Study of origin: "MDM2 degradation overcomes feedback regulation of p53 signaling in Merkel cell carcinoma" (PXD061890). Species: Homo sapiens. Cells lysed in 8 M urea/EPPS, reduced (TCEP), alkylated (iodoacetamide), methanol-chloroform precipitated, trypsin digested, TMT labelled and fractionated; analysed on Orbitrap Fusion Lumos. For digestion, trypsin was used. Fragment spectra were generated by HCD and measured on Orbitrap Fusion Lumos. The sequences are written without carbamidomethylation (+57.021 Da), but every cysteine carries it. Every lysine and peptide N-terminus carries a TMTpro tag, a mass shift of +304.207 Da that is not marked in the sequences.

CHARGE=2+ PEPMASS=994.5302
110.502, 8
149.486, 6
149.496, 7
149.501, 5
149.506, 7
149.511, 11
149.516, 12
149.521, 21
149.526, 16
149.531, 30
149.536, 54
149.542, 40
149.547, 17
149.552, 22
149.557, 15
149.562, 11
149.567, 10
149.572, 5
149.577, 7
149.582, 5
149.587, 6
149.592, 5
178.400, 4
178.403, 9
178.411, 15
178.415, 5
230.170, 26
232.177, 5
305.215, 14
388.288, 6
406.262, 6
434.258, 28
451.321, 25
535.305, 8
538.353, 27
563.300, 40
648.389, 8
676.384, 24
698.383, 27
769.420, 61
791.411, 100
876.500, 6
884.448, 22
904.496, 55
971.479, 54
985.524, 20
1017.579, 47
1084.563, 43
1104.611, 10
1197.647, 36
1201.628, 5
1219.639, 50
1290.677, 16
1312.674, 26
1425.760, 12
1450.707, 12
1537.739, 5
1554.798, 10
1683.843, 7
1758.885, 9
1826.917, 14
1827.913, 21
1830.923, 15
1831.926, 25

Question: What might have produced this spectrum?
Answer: EEIDILSDACSK
Estimated probability: 0.99

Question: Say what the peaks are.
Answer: whole tag 305.22 | a1 406.26 | b1 434.26 | y1 451.32 | a2 535.31 | y2 538.35 | b2 563.30 | a3 648.39 | b3 676.38 | y3 698.38 | y4 769.42 | b4 791.41 | a5 876.50 | y5 884.45 | b5 904.50 | y6 971.48 | precursor-H2O++ 985.52 | b6 1017.58 | y7 1084.56 | b7 1104.61 | y8 1197.65 | b8-H2O 1201.63 | b8 1219.64 | b9 1290.68 | y9 1312.67 | y10 1425.76 | b10 1450.71 | b11 1537.74 | y11 1554.80